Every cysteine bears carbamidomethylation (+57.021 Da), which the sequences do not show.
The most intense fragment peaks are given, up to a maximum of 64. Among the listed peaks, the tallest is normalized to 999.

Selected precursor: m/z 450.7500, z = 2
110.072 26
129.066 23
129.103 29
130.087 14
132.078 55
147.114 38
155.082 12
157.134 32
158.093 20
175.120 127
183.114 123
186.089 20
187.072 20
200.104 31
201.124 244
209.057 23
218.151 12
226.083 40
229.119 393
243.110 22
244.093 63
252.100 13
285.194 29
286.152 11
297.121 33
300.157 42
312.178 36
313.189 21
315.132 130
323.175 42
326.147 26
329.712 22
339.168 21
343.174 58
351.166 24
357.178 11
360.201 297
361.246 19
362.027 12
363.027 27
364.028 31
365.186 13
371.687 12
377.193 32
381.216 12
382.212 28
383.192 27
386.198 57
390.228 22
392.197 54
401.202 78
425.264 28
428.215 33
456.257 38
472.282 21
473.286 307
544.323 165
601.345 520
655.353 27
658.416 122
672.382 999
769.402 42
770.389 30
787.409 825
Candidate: IDAGAIGQR
Probability: 0.99
Bond coverage: 7 of 8 | Organism: Homo sapiens | Order not fixed by the main ion series: G7-Q8
Fragment annotation:
110.072 26 unassigned
129.066 23 internal-AG
129.103 29 unassigned
130.087 14 unassigned
132.078 55 unassigned
147.114 38 unassigned
155.082 12 unassigned
157.134 32 unassigned
158.093 20 y(1)-NH3
175.120 127 y(1)
183.114 123 unassigned
186.089 20 internal-GQ
187.072 20 internal-DA
200.104 31 internal-AGA
201.124 244 a(2)
209.057 23 unassigned
218.151 12 unassigned
226.083 40 unassigned
229.119 393 b(2)
243.110 22 unassigned
244.093 63 internal-DAG
252.100 13 unassigned
285.194 29 unassigned
286.152 11 y(2)-NH3
297.121 33 unassigned
300.157 42 b(3)
312.178 36 unassigned
313.189 21 internal-AGAI
315.132 130 internal-DAGA
323.175 42 unassigned
326.147 26 unassigned
329.712 22 unassigned
339.168 21 b(4)-H2O
343.174 58 y(3)-NH3
351.166 24 unassigned
357.178 11 b(4)
360.201 297 y(3)
361.246 19 unassigned
362.027 12 unassigned
363.027 27 unassigned
364.028 31 unassigned
365.186 13 unassigned
371.687 12 unassigned
377.193 32 unassigned
381.216 12 unassigned
382.212 28 unassigned
383.192 27 unassigned
386.198 57 unassigned
390.228 22 unassigned
392.197 54 unassigned
401.202 78 unassigned
425.264 28 unassigned
428.215 33 b(5)
456.257 38 y(4)-NH3
472.282 21 unassigned
473.286 307 y(4)
544.323 165 y(5)
601.345 520 y(6)
655.353 27 y(7)-NH3
658.416 122 unassigned
672.382 999 y(7)
769.402 42 y(8)-H2O
770.389 30 y(8)-NH3
787.409 825 y(8)

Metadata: This one is from Homo sapiens. Which fragmentation method? HCD.